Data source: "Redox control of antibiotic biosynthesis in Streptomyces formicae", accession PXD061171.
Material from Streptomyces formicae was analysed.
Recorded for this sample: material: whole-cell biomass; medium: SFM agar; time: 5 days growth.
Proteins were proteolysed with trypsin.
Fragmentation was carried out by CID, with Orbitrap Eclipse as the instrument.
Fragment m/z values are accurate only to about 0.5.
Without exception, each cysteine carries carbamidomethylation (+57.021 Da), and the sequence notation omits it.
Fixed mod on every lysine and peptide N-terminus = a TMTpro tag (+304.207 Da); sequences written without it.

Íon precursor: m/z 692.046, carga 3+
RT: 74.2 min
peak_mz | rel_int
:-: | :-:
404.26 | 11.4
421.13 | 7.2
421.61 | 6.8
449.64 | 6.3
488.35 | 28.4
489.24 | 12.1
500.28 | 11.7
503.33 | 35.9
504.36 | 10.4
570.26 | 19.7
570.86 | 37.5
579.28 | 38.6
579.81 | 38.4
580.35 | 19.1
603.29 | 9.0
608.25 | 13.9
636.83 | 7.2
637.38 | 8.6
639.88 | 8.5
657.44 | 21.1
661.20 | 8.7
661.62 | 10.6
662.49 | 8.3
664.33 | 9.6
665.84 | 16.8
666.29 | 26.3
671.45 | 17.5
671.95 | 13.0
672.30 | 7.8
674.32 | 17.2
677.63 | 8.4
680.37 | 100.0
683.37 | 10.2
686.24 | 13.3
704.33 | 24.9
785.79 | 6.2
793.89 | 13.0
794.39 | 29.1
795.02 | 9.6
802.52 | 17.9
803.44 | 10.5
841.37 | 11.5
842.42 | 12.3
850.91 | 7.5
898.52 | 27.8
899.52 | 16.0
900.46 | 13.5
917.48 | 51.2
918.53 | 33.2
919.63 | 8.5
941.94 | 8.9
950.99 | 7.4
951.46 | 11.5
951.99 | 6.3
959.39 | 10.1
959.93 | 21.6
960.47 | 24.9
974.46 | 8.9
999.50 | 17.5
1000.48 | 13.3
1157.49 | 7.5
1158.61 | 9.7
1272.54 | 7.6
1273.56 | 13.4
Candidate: VVWIDGTTGHTDLVTR
Confidence: confident
Not ruled out: none
Modifications: only the fixed ones
Share of listed intensity explained: 45%
Cleavages seen: 13 of 15
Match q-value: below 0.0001
Organism: Streptomyces formicae
Measured neutral mass: 2073.116 Da
Order taken from the database: W3-I4, V14-T15
What each peak is:
488.35,y4
603.29,y5
704.33,y6
841.37,y7
421.13,y7^2
898.52,y8
449.64,y8^2
999.50,y9
500.28,y9^2
1157.49,y11
579.28,y11^2
1272.54,y12
636.83,y12^2
404.26,b1
503.33,b2
802.52,b4
917.48,b5
974.46,b6
794.39,b12^2
850.91,b13^2
950.99,b15^2
671.45,b3-H2O
1158.61,b8-H2O
489.24,y4 iso1
504.36,b2 iso1
803.44,b4 iso1
918.53,b5 iso1
1000.48,y9 iso1